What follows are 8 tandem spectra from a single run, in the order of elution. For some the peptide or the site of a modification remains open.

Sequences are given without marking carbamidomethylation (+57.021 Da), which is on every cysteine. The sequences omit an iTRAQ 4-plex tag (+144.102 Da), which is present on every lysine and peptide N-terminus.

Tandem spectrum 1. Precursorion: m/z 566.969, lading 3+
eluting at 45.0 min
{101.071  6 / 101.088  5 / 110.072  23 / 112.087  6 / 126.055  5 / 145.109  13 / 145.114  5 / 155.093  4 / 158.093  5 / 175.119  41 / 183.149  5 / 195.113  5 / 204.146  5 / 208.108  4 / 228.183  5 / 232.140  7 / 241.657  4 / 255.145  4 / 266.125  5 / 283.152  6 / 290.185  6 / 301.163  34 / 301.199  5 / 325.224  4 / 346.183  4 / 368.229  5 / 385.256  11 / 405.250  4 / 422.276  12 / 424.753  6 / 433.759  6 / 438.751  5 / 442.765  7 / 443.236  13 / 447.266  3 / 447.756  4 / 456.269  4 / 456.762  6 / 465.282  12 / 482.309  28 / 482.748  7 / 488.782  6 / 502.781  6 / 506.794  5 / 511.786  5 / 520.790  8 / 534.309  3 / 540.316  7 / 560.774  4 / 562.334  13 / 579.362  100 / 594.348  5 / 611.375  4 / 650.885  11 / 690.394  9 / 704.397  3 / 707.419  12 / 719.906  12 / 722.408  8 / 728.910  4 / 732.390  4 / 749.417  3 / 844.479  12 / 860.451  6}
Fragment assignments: y1 +R 175.119 | y3 +PI 385.256 | y4 +P 482.309 | y4(2+) 241.657 | y5 +P 579.362 | y5(2+) 290.185 | y6 +Q 707.419 | y7 +H 844.479 | y10(2+) +PSK 650.885 | b1 +S 232.140 | b7(2+) 560.774 | y1-NH3 158.093 | y3-NH3 368.229 | y4-NH3 465.282 | y5-NH3 562.334 | y6-NH3 690.394 | b2-H3PO4 301.163 | b6-H3PO4(2+) 447.756 | b7-H3PO4(2+) 511.786 | a1 204.146 | p-H3PO4(3+) 534.309 | internal PP 195.113 | internal HQ 266.125 | internal PPPI 405.250 | internal PSKH 594.348 | internal PSKHQ 722.408 | Q immonium 101.071 | H immonium 110.072 | R-NH3 immonium 112.087 | whole tag 145.109
Proposed sequence: SS(+79.97)PSKHQPPPIR 0.95
Mods: phosphorylation on S2 | Molecular formula: C66[13C]6H120N21[15N]2O22P | Taxon: Mus musculus

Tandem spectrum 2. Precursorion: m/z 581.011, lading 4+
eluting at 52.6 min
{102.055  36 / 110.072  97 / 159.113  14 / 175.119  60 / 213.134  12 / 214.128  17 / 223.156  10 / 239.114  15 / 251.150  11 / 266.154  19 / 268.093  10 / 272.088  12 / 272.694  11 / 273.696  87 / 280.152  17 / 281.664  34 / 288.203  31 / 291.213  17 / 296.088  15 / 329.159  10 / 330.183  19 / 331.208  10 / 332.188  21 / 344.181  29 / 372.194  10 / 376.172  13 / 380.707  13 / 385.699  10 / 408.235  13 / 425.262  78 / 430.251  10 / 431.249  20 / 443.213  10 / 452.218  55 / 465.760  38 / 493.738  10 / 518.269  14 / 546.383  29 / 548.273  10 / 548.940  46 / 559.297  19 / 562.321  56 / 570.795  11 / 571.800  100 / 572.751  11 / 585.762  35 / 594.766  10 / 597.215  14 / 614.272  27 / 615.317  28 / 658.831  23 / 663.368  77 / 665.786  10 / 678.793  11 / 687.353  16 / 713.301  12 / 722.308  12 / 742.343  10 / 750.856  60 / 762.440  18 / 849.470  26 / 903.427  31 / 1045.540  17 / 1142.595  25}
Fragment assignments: y1 +R 175.119 | y2 +I 288.203 | y3 +H 425.262 | y3(2+) 213.134 | y4 +H 562.321 | y4(2+) 281.664 | y5 +T 663.368 | y5(2+) 332.188 | y6 +V 762.440 | y7 +S 849.470 | y9(2+) +GE 518.269 | b2 +RE 430.251 | b3 +E 559.297 | b3(2+) 280.152 | b4 +Q 687.353 | b4(2+) 344.181 | b6 +TD 903.427 | b6(2+) 452.218 | y3-NH3 408.235 | b5-H2O(2+) 385.699 | b6-H2O(2+) 443.213 | b7-H3PO4(2+) 493.738 | b9-H3PO4(2+) 594.766 | internal HI-CO 223.156 | internal TH 239.114 | internal HI 251.150 | internal THH 376.172 | E immonium 102.055 | H immonium 110.072
Proposed sequence: REEQTDT(+79.97)SDGESVTHHIR 0.70; else REEQT(+79.97)DTSDGESVTHHIR 0.15; else REEQTDTS(+79.97)DGESVTHHIR 0.10
Taxon: Mus musculus

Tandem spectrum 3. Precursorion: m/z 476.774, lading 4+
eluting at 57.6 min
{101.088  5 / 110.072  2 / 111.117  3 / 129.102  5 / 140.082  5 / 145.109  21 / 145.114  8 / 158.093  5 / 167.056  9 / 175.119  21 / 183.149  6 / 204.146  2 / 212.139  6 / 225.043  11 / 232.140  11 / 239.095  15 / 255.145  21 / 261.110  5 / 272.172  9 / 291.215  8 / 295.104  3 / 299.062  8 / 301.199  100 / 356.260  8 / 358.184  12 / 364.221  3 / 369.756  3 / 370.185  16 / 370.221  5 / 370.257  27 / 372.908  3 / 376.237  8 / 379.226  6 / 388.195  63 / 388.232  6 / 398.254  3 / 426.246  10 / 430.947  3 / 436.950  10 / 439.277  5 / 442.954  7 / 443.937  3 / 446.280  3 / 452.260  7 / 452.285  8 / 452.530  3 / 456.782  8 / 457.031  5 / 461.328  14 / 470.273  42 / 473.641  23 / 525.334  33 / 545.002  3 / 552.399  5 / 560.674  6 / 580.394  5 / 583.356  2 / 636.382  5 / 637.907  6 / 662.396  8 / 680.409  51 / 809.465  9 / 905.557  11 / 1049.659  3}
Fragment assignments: y1 +R 175.119 | y2 +P 272.172 | y4 +PT 470.273 | y5 +L 583.356 | y6 +P 680.409 | y8 +PK 1049.659 | y8(2+) 525.334 | y10(3+) +PK 473.641 | b1 +S 232.140 | y1-NH3 158.093 | y2-NH3 255.145 | y4-H2O 452.260 | y6-H2O 662.396 | b3-H3PO4 388.195 | b5-H3PO4(2+) 379.226 | a1 204.146 | internal PK 370.257 | internal PKPL 580.394 | whole tag 145.109
Proposed sequence: SSS(+79.97)PKPKPLPTPR 0.70; else SS(+79.97)SPKPKPLPTPR 0.25
Taxon: Mus musculus

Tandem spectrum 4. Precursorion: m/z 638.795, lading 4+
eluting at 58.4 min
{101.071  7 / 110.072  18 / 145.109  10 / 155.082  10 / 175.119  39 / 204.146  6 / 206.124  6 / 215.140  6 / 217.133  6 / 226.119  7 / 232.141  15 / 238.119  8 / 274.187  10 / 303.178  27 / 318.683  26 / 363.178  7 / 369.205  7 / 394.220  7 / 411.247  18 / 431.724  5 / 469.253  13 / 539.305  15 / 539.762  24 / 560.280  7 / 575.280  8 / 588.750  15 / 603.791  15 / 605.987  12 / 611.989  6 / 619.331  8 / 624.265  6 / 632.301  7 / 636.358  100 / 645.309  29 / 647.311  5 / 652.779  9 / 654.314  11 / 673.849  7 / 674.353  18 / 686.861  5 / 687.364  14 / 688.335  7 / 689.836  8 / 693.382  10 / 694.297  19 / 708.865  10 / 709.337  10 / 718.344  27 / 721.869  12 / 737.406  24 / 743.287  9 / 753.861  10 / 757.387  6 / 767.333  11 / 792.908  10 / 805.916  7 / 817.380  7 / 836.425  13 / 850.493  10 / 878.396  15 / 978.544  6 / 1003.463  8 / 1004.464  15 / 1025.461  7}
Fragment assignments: y1 +R 175.119 | y2 +V 274.187 | y3 +H 411.247 | y3(2+) 206.124 | y4 +Q 539.305 | y5 +P 636.358 | y5(2+) 318.683 | y6 +T 737.406 | y7 +L 850.493 | y9 +GA 978.544 | b1 +S 232.141 | b2 +H 369.205 | y3-NH3 394.220 | y5-NH3 619.331 | b9-H3PO4(2+) 588.750 | b10-H3PO4(2+) 624.265 | b11-H3PO4(2+) 652.779 | b12-H2O(2+) 743.287 | b14-H3PO4(2+) 767.333 | a1 204.146 | internal LT 215.140 | internal PQ 226.119 | internal PQH 363.178 | Q immonium 101.071 | H immonium 110.072 | whole tag 145.109
Proposed sequence: SHS(+79.97)RQAS(+79.97)TDAGTAGALTPQHVR 0.40; else SHSRQAS(+79.97)T(+79.97)DAGTAGALTPQHVR 0.30; else SHS(+79.97)RQAST(+79.97)DAGTAGALTPQHVR 0.25
Taxon: Mus musculus

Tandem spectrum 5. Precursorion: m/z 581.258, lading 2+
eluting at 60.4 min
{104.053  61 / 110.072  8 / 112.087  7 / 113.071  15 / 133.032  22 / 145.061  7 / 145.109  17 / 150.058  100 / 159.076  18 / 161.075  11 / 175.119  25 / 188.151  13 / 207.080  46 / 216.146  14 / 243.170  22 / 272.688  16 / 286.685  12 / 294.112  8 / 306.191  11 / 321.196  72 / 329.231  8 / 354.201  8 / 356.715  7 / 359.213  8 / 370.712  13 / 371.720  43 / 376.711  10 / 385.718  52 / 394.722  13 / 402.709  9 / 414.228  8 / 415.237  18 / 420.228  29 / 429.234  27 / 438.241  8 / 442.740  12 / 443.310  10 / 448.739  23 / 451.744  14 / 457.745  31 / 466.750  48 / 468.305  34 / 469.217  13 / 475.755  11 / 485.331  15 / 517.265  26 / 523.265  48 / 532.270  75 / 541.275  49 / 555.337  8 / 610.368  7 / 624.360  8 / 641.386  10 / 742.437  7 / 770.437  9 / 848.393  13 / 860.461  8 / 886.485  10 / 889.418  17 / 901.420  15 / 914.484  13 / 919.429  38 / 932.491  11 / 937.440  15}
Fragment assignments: y1 +M 150.058 | y2 +G 207.080 | y3 +S 294.112 | b1 +A 216.146 | b2 +L 329.231 | b3 +R 485.331 | b4(2+) +S 286.685 | y8-H3PO4 848.393 | b3-NH3 468.305 | b4-NH3 555.337 | b5-H3PO4 641.386 | b5-H3PO4(2+) 321.196 | b6-H3PO4(2+) 385.718 | b7-H3PO4(2+) 429.234 | b7-H2O(2+) 469.217 | b8-H3PO4 914.484 | b8-H3PO4(2+) 457.745 | a1 188.151 | p-H3PO4(2+) 532.270 | internal SG 145.061 | M immonium 104.053 | R-NH3 immonium 112.087 | whole tag 145.109
Proposed sequence: ALRSS(+79.97)ESGM 0.98
Mods: phosphorylation on S5 | Molecular formula: C40[13C]3H77N13[15N]O19PS | Taxon: Mus musculus

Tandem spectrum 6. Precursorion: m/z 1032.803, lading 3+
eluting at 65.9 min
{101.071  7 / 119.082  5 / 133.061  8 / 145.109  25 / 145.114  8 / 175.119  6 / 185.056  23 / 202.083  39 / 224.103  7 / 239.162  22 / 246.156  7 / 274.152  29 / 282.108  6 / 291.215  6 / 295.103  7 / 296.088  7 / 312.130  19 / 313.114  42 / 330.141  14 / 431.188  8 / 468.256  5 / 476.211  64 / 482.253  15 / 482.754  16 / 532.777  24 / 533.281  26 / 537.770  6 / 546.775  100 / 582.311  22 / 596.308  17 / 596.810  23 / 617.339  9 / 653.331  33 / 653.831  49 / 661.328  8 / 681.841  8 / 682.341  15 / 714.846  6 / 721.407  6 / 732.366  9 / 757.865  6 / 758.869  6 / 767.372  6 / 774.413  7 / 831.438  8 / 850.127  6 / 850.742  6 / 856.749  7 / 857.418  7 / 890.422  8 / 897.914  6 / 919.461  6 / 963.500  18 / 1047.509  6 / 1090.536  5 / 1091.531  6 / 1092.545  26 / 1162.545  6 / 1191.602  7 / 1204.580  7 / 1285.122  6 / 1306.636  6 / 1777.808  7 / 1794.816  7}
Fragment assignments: y1 +N 133.061 | b1 +E 274.152 | b3 +SD 476.211 | b6 +TKN 963.500 | b6(2+) 482.253 | b7 +E 1092.545 | b7(2+) 546.775 | b8 +V 1191.602 | b8(2+) 596.308 | b9(2+) +N 653.331 | b10(2+) +G 681.841 | b11(2+) +T 732.366 | b14 +SED 1794.816 | b14(2+) 897.914 | y2-H3PO4 202.083 | y3-H3PO4 330.141 | y4-H3PO4 431.188 | b5-H2O 831.438 | b7-H2O(2+) 537.770 | b12-NH3(2+) 767.372 | b14-NH3 1777.808 | a1 246.156 | internal TKNE 617.339 | Q immonium 101.071 | whole tag 145.109 | b6(2+) 13C 482.754 | b8(2+) 13C 596.810 | b9(2+) 13C 653.831
Proposed sequence: ESDTKNEVNGTSEDIKSEGDTQS(+79.97)N 0.90
Mods: phosphorylation on S23 | Molecular formula: C112[13C]9H199N33[15N]3O56P | Taxon: Mus musculus

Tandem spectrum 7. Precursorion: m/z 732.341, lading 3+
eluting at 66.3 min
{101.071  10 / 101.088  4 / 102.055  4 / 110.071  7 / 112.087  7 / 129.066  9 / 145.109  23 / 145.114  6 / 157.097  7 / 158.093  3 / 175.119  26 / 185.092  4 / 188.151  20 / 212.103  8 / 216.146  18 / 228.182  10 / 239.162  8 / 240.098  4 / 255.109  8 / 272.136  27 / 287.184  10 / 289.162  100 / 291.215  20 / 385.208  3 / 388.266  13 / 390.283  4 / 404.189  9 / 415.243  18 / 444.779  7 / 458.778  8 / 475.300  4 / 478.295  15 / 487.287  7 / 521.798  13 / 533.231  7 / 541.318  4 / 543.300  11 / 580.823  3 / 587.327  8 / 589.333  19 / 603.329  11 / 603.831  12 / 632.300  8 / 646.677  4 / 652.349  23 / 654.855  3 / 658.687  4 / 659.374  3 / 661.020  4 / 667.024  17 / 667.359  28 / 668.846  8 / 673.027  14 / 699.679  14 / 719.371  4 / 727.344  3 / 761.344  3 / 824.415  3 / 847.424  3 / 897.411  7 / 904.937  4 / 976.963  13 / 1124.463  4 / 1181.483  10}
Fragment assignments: y1 +R 175.119 | y2 +N 289.162 | y3 +D 404.189 | y4 +E 533.231 | y5 +V 632.300 | y6 +E 761.344 | b1 +A 216.146 | b2 +A 287.184 | b3 +Q 415.243 | b4 +Q 543.300 | b6(2+) +TK 458.778 | b7(2+) +G 487.287 | y1-NH3 158.093 | y2-NH3 272.136 | y9-H3PO4 1124.463 | y10-H3PO4 1181.483 | y11-H3PO4(2+) 727.344 | b8-H3PO4(2+) 521.798 | b9-H3PO4(2+) 603.329 | b10-H3PO4(2+) 668.846 | b13-H3PO4(2+) 847.424 | b14-H3PO4(2+) 904.937 | a1 188.151 | p-H3PO4(3+) 699.679 | Q immonium 101.071 | E immonium 102.055 | R-NH3 immonium 112.087 | whole tag 145.109 | b9-H3PO4(2+) 13C 603.831
Proposed sequence: AAQQTKGS(+79.97)YMEVEDNR 0.99
Mods: phosphorylation on S8 | Molecular formula: C82[13C]6H144N25[15N]2O34PS | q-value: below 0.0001 | Taxon: Mus musculus

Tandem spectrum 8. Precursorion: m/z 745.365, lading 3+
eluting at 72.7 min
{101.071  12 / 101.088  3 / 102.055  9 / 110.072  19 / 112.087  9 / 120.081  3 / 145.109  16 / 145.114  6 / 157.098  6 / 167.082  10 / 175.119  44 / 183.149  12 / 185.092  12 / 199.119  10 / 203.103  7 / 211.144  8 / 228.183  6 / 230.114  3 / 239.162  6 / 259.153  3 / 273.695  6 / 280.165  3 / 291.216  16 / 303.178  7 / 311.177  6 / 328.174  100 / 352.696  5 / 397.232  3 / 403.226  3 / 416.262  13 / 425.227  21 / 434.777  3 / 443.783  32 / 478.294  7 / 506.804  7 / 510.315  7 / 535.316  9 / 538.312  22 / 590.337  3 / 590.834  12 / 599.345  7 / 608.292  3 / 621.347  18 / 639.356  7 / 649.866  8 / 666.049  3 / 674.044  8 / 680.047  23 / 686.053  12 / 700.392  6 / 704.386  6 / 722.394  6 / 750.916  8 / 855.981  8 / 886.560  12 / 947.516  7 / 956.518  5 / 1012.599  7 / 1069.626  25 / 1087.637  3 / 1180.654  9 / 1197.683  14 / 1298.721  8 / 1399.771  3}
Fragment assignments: y1 +R 175.119 | y2 +Q 303.178 | y3 +L 416.262 | y6 +PTK 886.560 | y6(2+) 443.783 | b2 +GG 259.153 | y6-H2O(2+) 434.777 | y7-H3PO4(2+) 478.294 | y8-H3PO4 1012.599 | y8-H3PO4(2+) 506.804 | y9-H3PO4 1069.626 | y9-H3PO4(2+) 535.316 | y10-H3PO4 1197.683 | y10-H3PO4(2+) 599.345 | y11-H3PO4 1298.721 | y11-H3PO4(2+) 649.866 | y12-H3PO4 1399.771 | y12-H3PO4(2+) 700.392 | y13-H3PO4(2+) 750.916 | y15-H3PO4(2+) 855.981 | b3-H3PO4 328.174 | b4-H3PO4 425.227 | b5-H3PO4 538.312 | b6-H3PO4 639.356 | internal PL-CO 183.149 | internal TT-H2O 185.092 | internal TT 203.103 | internal PL 211.144 | internal TQ 230.114 | Q immonium 101.071 | R-NH3 immonium 112.087 | whole tag 145.109
Proposed sequence: GGS(+79.97)PLTTTQGGS(+79.97)PTKLQR 0.99
Mods: phosphorylation on S3 and phosphorylation on S12 | Molecular formula: C82[13C]6H154N26[15N]2O35P2 | Taxon: Mus musculus

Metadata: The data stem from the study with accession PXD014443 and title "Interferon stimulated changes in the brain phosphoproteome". Sample source (organism): Mus musculus. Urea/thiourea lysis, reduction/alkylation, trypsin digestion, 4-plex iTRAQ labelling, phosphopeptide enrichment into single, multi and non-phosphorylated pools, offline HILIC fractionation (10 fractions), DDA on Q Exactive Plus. Conditions of this sample: material: primary astrocytes; extract: singly phosphorylated peptides; fraction: 2. Enzyme used for proteolysis: trypsin.